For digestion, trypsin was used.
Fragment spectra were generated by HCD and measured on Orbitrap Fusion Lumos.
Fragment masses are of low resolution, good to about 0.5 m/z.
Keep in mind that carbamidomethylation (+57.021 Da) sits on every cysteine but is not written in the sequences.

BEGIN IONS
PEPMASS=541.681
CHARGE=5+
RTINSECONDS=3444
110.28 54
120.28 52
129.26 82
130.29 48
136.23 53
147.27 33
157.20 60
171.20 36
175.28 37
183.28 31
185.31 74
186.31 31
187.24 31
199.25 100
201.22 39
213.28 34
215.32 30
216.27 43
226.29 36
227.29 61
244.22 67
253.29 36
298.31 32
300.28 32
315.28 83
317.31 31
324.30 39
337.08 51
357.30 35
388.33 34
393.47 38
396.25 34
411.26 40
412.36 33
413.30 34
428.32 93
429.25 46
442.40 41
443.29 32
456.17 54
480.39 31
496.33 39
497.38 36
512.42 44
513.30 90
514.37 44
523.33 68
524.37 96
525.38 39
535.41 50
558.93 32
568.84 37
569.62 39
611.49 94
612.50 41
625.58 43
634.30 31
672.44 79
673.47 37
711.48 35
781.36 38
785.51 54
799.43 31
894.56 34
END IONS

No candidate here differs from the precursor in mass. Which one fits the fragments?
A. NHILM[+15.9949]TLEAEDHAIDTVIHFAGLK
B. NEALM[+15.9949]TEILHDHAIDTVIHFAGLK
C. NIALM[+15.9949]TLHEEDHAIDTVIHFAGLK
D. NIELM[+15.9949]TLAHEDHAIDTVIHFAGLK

Selected: B, NEALM[+15.9949]TEILHDHAIDTVIHFAGLK.

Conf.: 99%
Marked peaks:
428.32 b4
315.28 b3
672.44 y6
244.22 b2
785.51 y7
110.28 immonium H
120.28 immonium F
535.41 y5
216.27 a2
673.47 y6 M+1
388.33 y4
147.27 y1
317.31 y3